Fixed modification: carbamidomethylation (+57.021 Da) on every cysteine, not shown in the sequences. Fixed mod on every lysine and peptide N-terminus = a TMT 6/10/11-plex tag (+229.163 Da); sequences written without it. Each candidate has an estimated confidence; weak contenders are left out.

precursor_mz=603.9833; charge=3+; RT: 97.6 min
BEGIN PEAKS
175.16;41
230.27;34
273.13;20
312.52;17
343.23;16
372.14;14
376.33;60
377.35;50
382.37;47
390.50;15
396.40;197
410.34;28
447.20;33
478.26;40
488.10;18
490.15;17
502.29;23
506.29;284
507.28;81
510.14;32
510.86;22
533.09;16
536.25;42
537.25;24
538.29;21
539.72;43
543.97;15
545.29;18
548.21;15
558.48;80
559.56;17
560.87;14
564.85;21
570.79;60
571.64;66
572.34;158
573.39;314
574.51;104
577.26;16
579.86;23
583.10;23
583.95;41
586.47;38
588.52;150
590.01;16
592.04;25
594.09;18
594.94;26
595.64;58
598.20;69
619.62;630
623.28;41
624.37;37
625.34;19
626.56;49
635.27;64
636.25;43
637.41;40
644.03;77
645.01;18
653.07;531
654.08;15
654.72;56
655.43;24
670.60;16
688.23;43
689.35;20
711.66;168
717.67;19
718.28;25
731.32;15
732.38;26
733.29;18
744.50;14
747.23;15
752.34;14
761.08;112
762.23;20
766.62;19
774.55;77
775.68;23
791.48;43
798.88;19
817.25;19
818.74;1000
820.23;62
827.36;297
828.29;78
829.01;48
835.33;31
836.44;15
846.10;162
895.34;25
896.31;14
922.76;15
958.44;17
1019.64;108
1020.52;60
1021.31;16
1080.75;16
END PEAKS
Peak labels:
175.16: y1
396.40: b4++
478.26: a2
502.29: y4
506.29: b2
507.28: b2 13C
573.39: y5
574.51: y5 13C
588.52: y10++
619.62: b8++
635.27: b3
653.07: y11++
711.66: b10++
761.08: b11++
791.48: b4
818.74: b12++
835.33: y7
836.44: y7 13C
1019.64: y9
1020.52: y9 13C
Peptide matches:
1) FEERPSFDALVDR [99%]
Chemical formula: C78[13C]4H125N20[15N]O25
Monoisotopic mass: 1808.9260 Da
Precursor error: +1.1 ppm
Explained intensity: 57%
Cleavages seen: 9 of 12
Species: Paratrimastix pyriformis
Stretches of unproven order: F1-E2, P5-S6, F7-D8

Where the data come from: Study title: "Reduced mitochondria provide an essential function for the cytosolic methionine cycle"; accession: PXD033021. This sample is of Paratrimastix pyriformis origin. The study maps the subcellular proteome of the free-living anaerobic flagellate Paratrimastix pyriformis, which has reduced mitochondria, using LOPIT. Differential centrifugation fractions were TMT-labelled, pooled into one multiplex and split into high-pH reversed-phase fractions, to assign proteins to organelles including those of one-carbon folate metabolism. enzyme=trypsin. MS/MS on Orbitrap Fusion, fragmentation by CID. Fragments were measured at unit resolution, so match them within 0.5 m/z.